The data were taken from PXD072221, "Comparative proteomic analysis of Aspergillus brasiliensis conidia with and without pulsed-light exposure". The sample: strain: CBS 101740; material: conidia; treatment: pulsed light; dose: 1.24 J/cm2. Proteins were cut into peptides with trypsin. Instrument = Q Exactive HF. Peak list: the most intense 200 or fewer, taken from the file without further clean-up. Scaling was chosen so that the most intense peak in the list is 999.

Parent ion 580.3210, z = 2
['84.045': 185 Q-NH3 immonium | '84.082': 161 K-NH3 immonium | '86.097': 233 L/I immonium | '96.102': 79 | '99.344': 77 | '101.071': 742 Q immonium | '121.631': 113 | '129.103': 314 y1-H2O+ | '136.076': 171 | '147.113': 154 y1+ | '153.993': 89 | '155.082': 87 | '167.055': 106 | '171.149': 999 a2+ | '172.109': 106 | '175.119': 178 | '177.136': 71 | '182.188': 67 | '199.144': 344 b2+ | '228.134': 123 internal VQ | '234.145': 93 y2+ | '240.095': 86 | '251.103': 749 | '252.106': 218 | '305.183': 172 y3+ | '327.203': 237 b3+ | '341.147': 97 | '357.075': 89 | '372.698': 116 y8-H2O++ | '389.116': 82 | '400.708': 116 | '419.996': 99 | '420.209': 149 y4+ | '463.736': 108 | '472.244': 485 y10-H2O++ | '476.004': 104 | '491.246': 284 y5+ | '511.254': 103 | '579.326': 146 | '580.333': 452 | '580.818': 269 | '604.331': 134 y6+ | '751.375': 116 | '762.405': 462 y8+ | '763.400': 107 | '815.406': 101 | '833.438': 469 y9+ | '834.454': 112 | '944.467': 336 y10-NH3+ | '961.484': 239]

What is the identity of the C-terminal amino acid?
That is lysine (K).

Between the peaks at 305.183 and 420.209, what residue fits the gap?
Delta = 115.026; match: aspartate (D) (residue mass 115.027).

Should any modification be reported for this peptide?
No modifications to list.

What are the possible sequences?
- VVQAGTLADASK: firm